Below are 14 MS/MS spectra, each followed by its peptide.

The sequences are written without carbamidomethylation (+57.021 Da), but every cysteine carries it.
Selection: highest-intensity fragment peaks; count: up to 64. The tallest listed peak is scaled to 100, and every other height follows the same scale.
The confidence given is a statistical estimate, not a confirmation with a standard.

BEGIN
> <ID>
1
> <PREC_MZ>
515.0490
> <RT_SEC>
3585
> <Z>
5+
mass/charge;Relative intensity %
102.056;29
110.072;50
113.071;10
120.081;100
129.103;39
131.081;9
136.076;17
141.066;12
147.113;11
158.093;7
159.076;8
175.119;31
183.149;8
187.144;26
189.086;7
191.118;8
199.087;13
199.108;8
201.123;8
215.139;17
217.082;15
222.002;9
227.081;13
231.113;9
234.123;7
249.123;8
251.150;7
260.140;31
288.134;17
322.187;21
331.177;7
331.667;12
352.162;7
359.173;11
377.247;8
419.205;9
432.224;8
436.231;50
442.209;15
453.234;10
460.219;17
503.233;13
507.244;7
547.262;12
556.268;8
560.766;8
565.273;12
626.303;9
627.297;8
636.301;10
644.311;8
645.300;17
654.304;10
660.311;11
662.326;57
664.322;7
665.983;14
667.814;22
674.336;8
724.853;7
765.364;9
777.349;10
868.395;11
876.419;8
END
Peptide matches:
- [Acetyl]-TFATLSELHCDKLHVDPENFR	90%
Modified residues: acetylation on the N-terminus | Molecular formula: C113H171N31O36S | Cleavages seen: 11 of 20
What each peak is: 102.056 immonium E; 110.072 immonium H; 120.081 immonium F; 158.093 y1-NH3; 175.119 y1; 187.144 internal TL-CO; 189.086 internal SE-CO; 201.123 internal LS; 215.139 internal TL; 217.082 internal SE; 251.150 internal LH; 322.187 y2; 331.667 y5²⁺; 352.162 internal HVD; 419.205 y3-NH3; 436.231 y3; 507.244 y8²⁺; 547.262 y4-H2O; 556.268 y13³⁺; 565.273 y4; 644.311 y5-H2O; 645.300 y5-NH3; 662.326 y5; 665.983 y16³⁺; 765.364 y12²⁺; 777.349 y6; 876.419 y7

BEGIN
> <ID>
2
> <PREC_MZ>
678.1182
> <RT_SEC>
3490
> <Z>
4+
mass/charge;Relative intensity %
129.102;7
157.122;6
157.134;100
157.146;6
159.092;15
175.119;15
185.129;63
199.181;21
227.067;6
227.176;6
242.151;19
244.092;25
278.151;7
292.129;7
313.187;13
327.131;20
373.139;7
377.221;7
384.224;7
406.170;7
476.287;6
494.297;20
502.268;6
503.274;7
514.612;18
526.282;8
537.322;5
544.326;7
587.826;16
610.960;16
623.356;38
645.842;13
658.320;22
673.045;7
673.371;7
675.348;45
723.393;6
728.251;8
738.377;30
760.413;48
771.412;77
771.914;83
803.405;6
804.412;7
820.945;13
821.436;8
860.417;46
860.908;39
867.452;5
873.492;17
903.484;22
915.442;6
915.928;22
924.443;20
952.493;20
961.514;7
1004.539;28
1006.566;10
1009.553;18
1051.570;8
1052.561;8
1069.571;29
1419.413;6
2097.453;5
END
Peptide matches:
- [Acetyl]-IPAILKALQDEWDAVMLHSFTLR	90%
Modified residues: acetylation on the N-terminus | Molecular formula: C125H197N31O34S | Cleavages seen: 9 of 22
What each peak is: 159.092 immonium W; 175.119 y1; 313.187 internal ALQ; 373.139 internal QDE; 544.326 b10-H2O²⁺; 587.826 y10²⁺; 623.356 y5; 738.377 y12²⁺; 760.413 y6; 860.417 y14²⁺; 873.492 y7; 915.442 y15-H2O²⁺; 915.928 y15-NH3²⁺; 924.443 y15²⁺; 1004.539 y8

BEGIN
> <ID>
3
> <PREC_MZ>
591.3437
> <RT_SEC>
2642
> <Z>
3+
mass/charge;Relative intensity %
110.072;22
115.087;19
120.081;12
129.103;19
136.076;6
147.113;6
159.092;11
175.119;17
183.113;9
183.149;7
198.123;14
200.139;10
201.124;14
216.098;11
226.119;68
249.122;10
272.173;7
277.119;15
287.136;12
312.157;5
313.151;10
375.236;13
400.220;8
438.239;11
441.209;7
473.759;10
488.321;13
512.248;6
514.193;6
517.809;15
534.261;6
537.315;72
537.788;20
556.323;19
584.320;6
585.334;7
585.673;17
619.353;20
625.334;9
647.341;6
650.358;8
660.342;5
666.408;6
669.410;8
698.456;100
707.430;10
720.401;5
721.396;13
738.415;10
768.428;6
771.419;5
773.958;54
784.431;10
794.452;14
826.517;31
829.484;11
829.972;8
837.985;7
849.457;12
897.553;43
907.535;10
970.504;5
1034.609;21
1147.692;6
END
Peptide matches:
- PQSQALLHAQPIISIR	99%
Modified residues: none | Molecular formula: C79H134N24O22 | Cleavages seen: 13 of 15
What each peak is: 110.072 immonium H; 175.119 y1; 183.113 internal IS-H2O; 198.123 a2; 201.124 internal IS; 216.098 internal QS; 226.119 b2; 287.136 internal SQA; 313.151 b3; 375.236 y3; 400.220 internal SQAL; 438.239 b8²⁺; 441.209 b4; 473.759 b9²⁺; 488.321 y4; 512.248 b5; 517.809 y9²⁺; 537.788 b10²⁺; 585.673 precursor-NH3³⁺; 625.334 b6; 666.408 y12²⁺; 698.456 y6; 720.401 b7-H2O; 738.415 b7; 773.958 y14²⁺; 826.517 y7; 837.985 y15²⁺; 897.553 y8; 1034.609 y9; 1147.692 y10

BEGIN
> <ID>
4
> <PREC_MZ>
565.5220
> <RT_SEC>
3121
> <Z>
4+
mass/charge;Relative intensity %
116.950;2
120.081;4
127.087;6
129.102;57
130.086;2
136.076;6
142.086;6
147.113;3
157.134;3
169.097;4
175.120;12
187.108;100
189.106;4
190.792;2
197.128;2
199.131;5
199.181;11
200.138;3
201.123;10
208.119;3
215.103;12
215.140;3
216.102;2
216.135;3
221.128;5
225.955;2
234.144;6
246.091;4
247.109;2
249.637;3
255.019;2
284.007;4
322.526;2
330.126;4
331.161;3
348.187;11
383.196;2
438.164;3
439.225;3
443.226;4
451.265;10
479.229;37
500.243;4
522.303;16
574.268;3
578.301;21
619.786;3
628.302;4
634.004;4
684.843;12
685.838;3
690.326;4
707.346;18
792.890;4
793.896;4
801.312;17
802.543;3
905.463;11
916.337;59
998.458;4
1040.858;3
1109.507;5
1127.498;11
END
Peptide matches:
- KQDM[Oxidation]ACLIREYQEVMNSK	90%
Modified residues: oxidation on M4 | Molecular formula: C93H155N27O32S3 | Cleavages seen: 8 of 17
What each peak is: 129.102 y1-H2O; 130.086 y1-NH3; 136.076 immonium Y; 147.113 y1; 216.135 y2-H2O; 234.144 y2; 331.161 y3-NH3; 348.187 y3; 479.229 y4; 578.301 y5; 707.346 y6; 998.458 y8; 1109.507 y9-H2O; 1127.498 y9

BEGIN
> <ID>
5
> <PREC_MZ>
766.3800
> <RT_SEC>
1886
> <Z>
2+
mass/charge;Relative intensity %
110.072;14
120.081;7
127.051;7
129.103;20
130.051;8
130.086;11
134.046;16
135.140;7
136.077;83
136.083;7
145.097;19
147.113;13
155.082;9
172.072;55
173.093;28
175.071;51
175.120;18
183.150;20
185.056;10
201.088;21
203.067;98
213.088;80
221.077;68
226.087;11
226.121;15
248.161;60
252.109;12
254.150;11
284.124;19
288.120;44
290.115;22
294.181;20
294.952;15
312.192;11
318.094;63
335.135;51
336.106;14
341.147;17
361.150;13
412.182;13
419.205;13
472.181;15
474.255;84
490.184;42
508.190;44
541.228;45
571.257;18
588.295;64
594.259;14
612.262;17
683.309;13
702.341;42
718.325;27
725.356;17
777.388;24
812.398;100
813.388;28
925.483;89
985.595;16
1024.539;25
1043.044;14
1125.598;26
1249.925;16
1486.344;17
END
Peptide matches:
- GNYATVISHNPETK via the M+1 peak	90%
Modified residues: none | Molecular formula: C66H103N19O23 | Cleavages seen: 11 of 13
What each peak is: 110.072 immonium H; 129.103 y1-H2O; 130.086 y1-NH3; 136.077 immonium Y; 145.097 internal AT-CO; 147.113 y1; 155.082 internal AT-H2O; 172.072 b2; 173.093 internal AT; 248.161 y2; 252.109 internal HN; 335.135 b3; 341.147 internal NPE; 474.255 y4; 490.184 b5-NH3; 588.295 y5; 702.341 b7-NH3; 725.356 y6; 812.398 y7; 925.483 y8; 1024.539 y9; 1125.598 y10

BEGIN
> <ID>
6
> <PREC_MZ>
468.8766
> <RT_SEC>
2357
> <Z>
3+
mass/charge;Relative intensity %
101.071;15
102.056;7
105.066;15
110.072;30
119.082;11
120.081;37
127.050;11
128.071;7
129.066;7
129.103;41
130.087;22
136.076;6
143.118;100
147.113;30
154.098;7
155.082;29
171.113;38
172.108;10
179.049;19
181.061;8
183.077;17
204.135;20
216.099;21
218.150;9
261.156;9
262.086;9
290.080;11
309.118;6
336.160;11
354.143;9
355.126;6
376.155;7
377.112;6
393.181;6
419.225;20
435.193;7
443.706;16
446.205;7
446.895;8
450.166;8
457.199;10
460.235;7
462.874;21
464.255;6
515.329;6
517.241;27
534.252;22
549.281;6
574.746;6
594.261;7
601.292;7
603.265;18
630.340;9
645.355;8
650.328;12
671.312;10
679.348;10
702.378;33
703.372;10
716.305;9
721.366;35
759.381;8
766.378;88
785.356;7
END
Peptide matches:
- QAGDFTNHN[Deamidated]GTGGK	99%
Modified residues: deamidation on N9 | Molecular formula: C57H85N19O23 | Cleavages seen: 10 of 13
What each peak is: 101.071 a1; 110.072 immonium H; 120.081 immonium F; 129.103 y1-H2O; 130.087 y1-NH3; 147.113 y1; 172.108 a2; 183.077 b2-NH3; 204.135 y2; 216.099 internal GTG; 261.156 y3; 336.160 y7²⁺; 354.143 b4-H2O; 355.126 b4-NH3; 393.181 y8²⁺; 419.225 y5; 435.193 y9-NH3²⁺; 443.706 y9²⁺; 462.874 precursor-H2O³⁺; 517.241 y10²⁺; 534.252 y6; 594.261 y12-H2O²⁺; 603.265 y12²⁺; 671.312 y7; 716.305 b7-H2O; 785.356 y8

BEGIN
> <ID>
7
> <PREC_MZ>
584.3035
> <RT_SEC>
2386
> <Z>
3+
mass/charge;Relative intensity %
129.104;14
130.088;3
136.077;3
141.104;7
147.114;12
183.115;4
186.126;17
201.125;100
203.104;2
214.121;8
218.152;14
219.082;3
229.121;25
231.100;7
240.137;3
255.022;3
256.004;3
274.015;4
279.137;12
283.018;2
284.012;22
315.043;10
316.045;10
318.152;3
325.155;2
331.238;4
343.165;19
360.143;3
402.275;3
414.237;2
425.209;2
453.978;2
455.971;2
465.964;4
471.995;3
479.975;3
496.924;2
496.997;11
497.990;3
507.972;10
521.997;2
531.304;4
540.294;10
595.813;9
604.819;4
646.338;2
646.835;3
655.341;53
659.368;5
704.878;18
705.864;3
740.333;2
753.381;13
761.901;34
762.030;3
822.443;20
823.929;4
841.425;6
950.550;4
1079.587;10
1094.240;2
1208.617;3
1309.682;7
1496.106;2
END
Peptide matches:
- N[Deamidated]LNVTEEKYQEALAK	99%
Modified residues: deamidation on N1 | Molecular formula: C76H123N19O28 | Cleavages seen: 11 of 14
What each peak is: 129.104 y1-H2O; 130.088 y1-NH3; 136.077 immonium Y; 147.114 y1; 186.126 internal NV-CO; 201.125 a2; 203.104 internal TE-CO; 214.121 internal NV; 218.152 y2; 229.121 b2; 231.100 internal TE; 325.155 b3-H2O; 331.238 y3; 343.165 b3; 360.143 internal TEE; 402.275 y4; 425.209 b4-NH3; 540.294 y9²⁺; 595.813 y10-H2O²⁺; 604.819 y10²⁺; 646.338 y11-H2O²⁺; 646.835 y11-NH3²⁺; 655.341 y11²⁺; 704.878 y12²⁺; 753.381 y13-NH3²⁺; 761.901 y13²⁺; 822.443 y7; 950.550 y8; 1079.587 y9; 1208.617 y10; 1309.682 y11

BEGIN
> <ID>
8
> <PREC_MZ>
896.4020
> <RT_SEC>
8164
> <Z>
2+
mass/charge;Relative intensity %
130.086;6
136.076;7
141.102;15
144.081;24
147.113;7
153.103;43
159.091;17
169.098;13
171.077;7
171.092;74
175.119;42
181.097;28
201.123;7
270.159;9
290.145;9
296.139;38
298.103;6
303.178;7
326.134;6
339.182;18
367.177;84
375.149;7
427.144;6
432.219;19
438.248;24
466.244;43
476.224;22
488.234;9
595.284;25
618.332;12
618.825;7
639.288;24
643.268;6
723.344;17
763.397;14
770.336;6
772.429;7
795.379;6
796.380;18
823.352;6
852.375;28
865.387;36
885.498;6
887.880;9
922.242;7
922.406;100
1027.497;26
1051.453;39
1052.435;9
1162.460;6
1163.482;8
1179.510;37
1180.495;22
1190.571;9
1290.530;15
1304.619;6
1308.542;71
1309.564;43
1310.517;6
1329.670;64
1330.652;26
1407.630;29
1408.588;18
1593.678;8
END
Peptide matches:
- [Acetyl]-RWVEQEGPEYWDR	90%
Modified residues: acetylation on the N-terminus | Molecular formula: C81H110N22O25 | Cleavages seen: 11 of 12
What each peak is: 136.076 immonium Y; 159.091 immonium W; 175.119 y1; 290.145 y2; 476.224 y3; 639.288 y4; 723.344 b5-H2O; 865.387 y6; 887.880 precursor-NH3²⁺; 922.406 y7; 1051.453 y8; 1162.460 y9-NH3; 1179.510 y9; 1290.530 y10-H2O; 1308.542 y10; 1407.630 y11; 1593.678 y12

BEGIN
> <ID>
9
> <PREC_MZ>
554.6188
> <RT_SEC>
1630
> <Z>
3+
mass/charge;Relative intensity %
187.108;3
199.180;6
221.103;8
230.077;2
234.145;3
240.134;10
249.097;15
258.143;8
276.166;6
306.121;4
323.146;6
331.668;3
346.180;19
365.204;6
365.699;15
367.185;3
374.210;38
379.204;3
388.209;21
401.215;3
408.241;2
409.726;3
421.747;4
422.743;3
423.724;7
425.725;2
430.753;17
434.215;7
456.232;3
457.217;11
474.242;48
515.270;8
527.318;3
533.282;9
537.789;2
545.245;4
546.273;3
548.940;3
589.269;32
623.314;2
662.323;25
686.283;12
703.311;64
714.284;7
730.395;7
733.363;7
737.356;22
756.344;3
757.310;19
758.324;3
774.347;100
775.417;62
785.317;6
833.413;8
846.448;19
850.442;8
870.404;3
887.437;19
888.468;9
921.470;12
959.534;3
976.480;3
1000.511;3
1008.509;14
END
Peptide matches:
- [Gln->pyro-Glu]-QHGKVEIIANDQGNR	99%
Modified residues: cyclisation to pyroglutamate on the N-terminus | Molecular formula: C69H112N24O24 | Cleavages seen: 11 of 14
What each peak is: 221.103 a2; 230.077 internal ND; 249.097 b2; 258.143 b5-H2O²⁺; 306.121 b3; 331.668 b6²⁺; 346.180 y3; 379.204 b7-H2O²⁺; 388.209 b7²⁺; 434.215 b4; 456.232 y4-H2O; 457.217 y4-NH3; 474.242 y4; 515.270 b5-H2O; 533.282 b5; 548.940 precursor-NH3³⁺; 589.269 y5; 662.323 b6; 686.283 y6-NH3; 703.311 y6; 756.344 y7-H2O; 757.310 y7-NH3; 774.347 y7; 775.417 b7; 870.404 y8-NH3; 887.437 y8; 959.534 b9; 1000.511 y9

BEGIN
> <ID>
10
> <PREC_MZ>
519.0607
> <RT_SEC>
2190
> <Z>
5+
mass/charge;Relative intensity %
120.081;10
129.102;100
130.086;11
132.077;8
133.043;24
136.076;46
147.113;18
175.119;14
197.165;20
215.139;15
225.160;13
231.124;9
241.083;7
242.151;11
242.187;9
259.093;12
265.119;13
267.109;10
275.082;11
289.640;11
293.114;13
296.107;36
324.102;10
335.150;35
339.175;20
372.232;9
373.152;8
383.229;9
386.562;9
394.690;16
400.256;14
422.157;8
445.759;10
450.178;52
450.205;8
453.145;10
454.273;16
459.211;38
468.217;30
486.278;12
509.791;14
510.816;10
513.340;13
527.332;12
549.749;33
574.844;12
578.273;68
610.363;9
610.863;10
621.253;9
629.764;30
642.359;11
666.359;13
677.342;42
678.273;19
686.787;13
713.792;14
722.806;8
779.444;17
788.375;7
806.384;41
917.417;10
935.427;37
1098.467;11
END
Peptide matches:
- KLTGIKHELQANCYEEVKDRC	99%
Modified residues: only the fixed ones | Molecular formula: C109H179N33O36S2 | Cleavages seen: 15 of 20
What each peak is: 133.043 immonium C(cam); 136.076 immonium Y; 215.139 internal LT; 225.160 b2-NH3; 241.083 internal EE-H2O; 242.151 internal LQ; 242.187 b2; 259.093 internal EE; 265.119 internal YE-CO; 267.109 internal HE; 275.082 internal NC; 289.640 y4²⁺; 293.114 internal YE; 296.107 internal CY-CO; 324.102 internal CY; 335.150 y2; 339.175 y5²⁺; 383.229 b4-NH3; 394.690 y6-H2O²⁺; 400.256 b4; 422.157 internal YEE; 445.759 b8-NH3²⁺; 450.178 y3; 453.145 internal CYE; 454.273 b8²⁺; 459.211 y7-H2O²⁺; 468.217 y7²⁺; 510.816 b9²⁺; 513.340 b5; 549.749 y8²⁺; 574.844 b10²⁺; 578.273 y4; 610.363 b11²⁺; 610.863 b11²⁺+i; 621.253 y9-NH3²⁺; 629.764 y9²⁺; 677.342 y5; 678.273 y10-NH3²⁺; 686.787 y10²⁺; 713.792 y11-NH3²⁺; 788.375 y6-H2O; 806.384 y6; 917.417 y7-H2O; 935.427 y7

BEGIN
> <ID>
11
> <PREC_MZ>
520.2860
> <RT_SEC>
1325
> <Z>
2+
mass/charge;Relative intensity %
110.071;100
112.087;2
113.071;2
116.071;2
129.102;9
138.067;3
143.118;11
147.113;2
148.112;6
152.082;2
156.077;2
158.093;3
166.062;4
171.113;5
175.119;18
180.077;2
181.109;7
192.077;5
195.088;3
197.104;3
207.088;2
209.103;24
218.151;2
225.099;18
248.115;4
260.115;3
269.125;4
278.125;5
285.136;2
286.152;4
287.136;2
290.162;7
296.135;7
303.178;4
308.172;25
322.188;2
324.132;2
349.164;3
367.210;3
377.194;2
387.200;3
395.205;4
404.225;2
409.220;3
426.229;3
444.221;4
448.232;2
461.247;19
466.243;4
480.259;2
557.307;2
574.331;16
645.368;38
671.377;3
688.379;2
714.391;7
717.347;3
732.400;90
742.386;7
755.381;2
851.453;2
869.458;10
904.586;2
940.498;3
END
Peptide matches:
- VAHSALGTQR	99%
Modified residues: none | Molecular formula: C43H74N16O14 | Cleavages seen: 9 of 9
What each peak is: 110.071 immonium H; 112.087 immonium R-NH3; 143.118 a2; 158.093 y1-NH3; 171.113 b2; 175.119 y1; 181.109 internal AH-CO; 197.104 internal HS-CO; 207.088 internal HS-H2O; 209.103 internal AH; 225.099 internal HS; 269.125 internal GTQ-H2O; 278.125 internal AHS-H2O; 286.152 y2-NH3; 287.136 internal GTQ; 296.135 internal AHS; 303.178 y2; 308.172 b3; 367.210 a4; 377.194 b4-H2O; 387.200 y3-NH3; 395.205 b4; 404.225 y3; 409.220 internal HSAL; 426.229 y8-H2O²⁺; 444.221 y4-NH3; 448.232 b5-H2O; 461.247 y4; 466.243 b5; 557.307 y5-NH3; 574.331 y5; 645.368 y6; 714.391 y7-H2O; 732.400 y7; 851.453 y8-H2O; 869.458 y8; 940.498 y9

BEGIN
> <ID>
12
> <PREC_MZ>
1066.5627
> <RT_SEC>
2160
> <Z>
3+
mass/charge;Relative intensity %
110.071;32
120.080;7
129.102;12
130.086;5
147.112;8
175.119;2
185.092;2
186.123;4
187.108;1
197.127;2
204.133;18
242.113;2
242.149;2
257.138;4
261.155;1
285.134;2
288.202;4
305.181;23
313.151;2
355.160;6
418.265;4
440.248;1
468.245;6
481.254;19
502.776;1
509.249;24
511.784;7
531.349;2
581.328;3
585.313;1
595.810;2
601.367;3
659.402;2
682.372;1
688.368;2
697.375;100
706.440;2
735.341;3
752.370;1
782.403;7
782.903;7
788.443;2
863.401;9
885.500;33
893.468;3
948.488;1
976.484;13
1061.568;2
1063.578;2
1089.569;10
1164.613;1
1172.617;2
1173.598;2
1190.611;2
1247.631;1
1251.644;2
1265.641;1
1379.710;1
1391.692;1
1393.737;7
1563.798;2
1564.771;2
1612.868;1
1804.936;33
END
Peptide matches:
- EVDLFTSKGLFRAAVPSGASTGIYEALELR	90%
Modified residues: none | Molecular formula: C144H229N37O45 | Cleavages seen: 10 of 29
What each peak is: 120.080 immonium F; 175.119 y1; 242.113 internal PSG; 242.149 internal AAV; 288.202 y2; 313.151 internal PSGA; 601.367 y5; 688.368 b12-H2O²⁺; 697.375 b12²⁺; 782.403 y15²⁺; 782.903 y15²⁺+i; 893.468 y7; 1063.578 y9; 1164.613 y10; 1251.644 y11; 1379.710 y13; 1393.737 b12; 1563.798 y15; 1804.936 y18

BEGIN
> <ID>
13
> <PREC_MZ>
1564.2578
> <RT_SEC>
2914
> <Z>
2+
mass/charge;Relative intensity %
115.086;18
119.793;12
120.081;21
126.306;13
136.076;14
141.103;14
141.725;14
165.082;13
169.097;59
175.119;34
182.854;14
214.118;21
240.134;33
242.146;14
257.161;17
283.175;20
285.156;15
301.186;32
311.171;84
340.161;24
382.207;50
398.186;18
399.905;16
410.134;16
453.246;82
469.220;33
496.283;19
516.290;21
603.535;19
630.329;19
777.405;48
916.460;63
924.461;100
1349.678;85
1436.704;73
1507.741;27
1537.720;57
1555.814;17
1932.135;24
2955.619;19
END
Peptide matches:
- AAAPAAASGPNQMSFTFASPTQVFFNGANVR	90%
Modified residues: none | Molecular formula: C139H207N39O42S | Cleavages seen: 12 of 30
What each peak is: 115.086 a2; 120.081 immonium F; 141.103 internal AP-CO; 169.097 internal AP; 175.119 y1; 214.118 b3; 240.134 internal AAP; 257.161 y2-NH3; 283.175 a4; 285.156 internal ANV; 311.171 b4; 340.161 internal PNQ; 382.207 b5; 453.246 b6; 516.290 y5; 630.329 y6; 777.405 y7; 924.461 y8; 1349.678 y12; 1436.704 y13; 1507.741 y14

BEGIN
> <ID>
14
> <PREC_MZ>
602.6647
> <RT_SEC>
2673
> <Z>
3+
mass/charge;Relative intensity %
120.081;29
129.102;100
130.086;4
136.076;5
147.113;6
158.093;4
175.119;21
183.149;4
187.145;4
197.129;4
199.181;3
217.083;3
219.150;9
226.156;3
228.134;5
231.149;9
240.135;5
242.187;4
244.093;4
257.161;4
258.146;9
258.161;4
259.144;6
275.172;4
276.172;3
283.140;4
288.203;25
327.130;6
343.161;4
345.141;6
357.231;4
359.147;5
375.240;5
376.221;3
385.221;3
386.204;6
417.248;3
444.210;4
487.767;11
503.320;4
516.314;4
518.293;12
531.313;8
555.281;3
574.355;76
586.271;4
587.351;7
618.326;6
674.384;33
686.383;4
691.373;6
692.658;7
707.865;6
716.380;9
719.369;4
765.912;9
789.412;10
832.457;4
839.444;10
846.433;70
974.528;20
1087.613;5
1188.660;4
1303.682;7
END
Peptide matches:
- KFVQDTLKGDGVTEIR	99%
Modified residues: none | Molecular formula: C79H132N22O26 | Cleavages seen: 14 of 15
What each peak is: 120.081 immonium F; 158.093 y1-NH3; 175.119 y1; 217.083 internal DT; 228.134 internal VQ; 240.135 internal GVT-H2O; 242.187 internal LK; 244.093 internal QD; 258.146 internal GVT; 258.161 b2-H2O; 259.144 b2-NH3; 276.172 b2; 288.203 y2; 327.130 internal QDT-H2O; 343.161 internal VQD; 345.141 internal QDT; 357.231 b3-H2O; 375.240 b3; 386.204 y7-H2O²⁺; 417.248 y3; 444.210 internal VQDT; 487.767 y9²⁺; 518.293 y4; 618.326 b5; 674.384 y6; 691.373 a6; 707.865 y13-NH3²⁺; 716.380 y13²⁺; 719.369 b6; 765.912 y14²⁺; 789.412 y7; 832.457 b7; 839.444 y15²⁺; 846.433 y8; 974.528 y9; 1087.613 y10; 1188.660 y11; 1303.682 y12

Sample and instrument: Source species: Homo sapiens. Fragmentation by HCD.